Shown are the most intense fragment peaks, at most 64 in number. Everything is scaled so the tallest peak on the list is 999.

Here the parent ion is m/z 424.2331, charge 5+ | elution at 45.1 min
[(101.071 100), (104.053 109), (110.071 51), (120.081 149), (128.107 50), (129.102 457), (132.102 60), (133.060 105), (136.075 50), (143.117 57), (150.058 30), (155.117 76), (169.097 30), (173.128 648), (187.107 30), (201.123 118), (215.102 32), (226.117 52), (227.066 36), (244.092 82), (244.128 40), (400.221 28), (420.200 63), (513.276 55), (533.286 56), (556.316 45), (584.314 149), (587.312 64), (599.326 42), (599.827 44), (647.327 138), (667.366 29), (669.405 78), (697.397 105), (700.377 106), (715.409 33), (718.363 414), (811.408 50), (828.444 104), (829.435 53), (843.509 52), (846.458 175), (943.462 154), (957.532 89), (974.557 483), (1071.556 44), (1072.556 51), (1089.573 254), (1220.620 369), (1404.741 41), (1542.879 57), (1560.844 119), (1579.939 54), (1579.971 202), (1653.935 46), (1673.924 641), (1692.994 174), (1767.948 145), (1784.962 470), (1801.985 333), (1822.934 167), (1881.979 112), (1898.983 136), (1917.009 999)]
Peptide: TVDQIRAIMDKKANIRNM 0.99
Elemental formula: C88H157N29O27S2; Bonds covered: 14 of 17; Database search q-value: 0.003; Protein's organism: Mus musculus; Measured neutral mass: 2116.129 Da; Residues the ladder does not order: T1-V2, A7-I8, R16-N17
Peak labels:
[(101.071 100) (imm. Q), (104.053 109) (imm. M), (110.071 51) (n/a), (120.081 149) (n/a), (128.107 50) (n/a), (129.102 457) (n/a), (132.102 60) (n/a), (133.060 105) (n/a), (136.075 50) (n/a), (143.117 57) (n/a), (150.058 30) (y1), (155.117 76) (n/a), (169.097 30) (n/a), (173.128 648) (a2), (187.107 30) (VD-CO internal), (201.123 118) (b2), (215.102 32) (VD internal), (226.117 52) (n/a), (227.066 36) (n/a), (244.092 82) (DQ internal), (244.128 40) (DK internal), (400.221 28) (n/a), (420.200 63) (y3), (513.276 55) (DQIR internal), (533.286 56) (y4), (556.316 45) (n/a), (584.314 149) (n/a), (587.312 64) (n/a), (599.326 42) (n/a), (599.827 44) (n/a), (647.327 138) (y5), (667.366 29) (n/a), (669.405 78) (n/a), (697.397 105) (n/a), (700.377 106) (n/a), (715.409 33) (n/a), (718.363 414) (y6), (811.408 50) (n/a), (828.444 104) (n/a), (829.435 53) (y7-NH3), (843.509 52) (n/a), (846.458 175) (y7), (943.462 154) (n/a), (957.532 89) (y8-NH3), (974.557 483) (y8), (1071.556 44) (n/a), (1072.556 51) (y9-NH3), (1089.573 254) (y9), (1220.620 369) (y10), (1404.741 41) (y12), (1542.879 57) (n/a), (1560.844 119) (y13), (1579.939 54) (n/a), (1579.971 202) (n/a), (1653.935 46) (n/a), (1673.924 641) (y14), (1692.994 174) (n/a), (1767.948 145) (n/a), (1784.962 470) (y15-NH3), (1801.985 333) (y15), (1822.934 167) (n/a), (1881.979 112) (n/a), (1898.983 136) (y16-H2O), (1917.009 999) (y16)]

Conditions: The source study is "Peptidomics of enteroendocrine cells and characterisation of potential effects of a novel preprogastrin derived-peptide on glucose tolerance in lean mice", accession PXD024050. organism=Mus musculus. Peptidomics of mouse enteroendocrine cells (FACS-purified NeuroD1/YFP-positive cells), gastrointestinal tissue and primary intestinal culture supernatants to identify novel gut-derived peptides. Designs include regional comparison along the gut, basal versus forskolin/IBMX/glucose-stimulated secretion, and lean versus high fat diet-fed mice. Selected candidate peptides were then tested in vivo for effects on glucose tolerance. The samples were not digested with a protease. For these measurements the instrument was Q Exactive.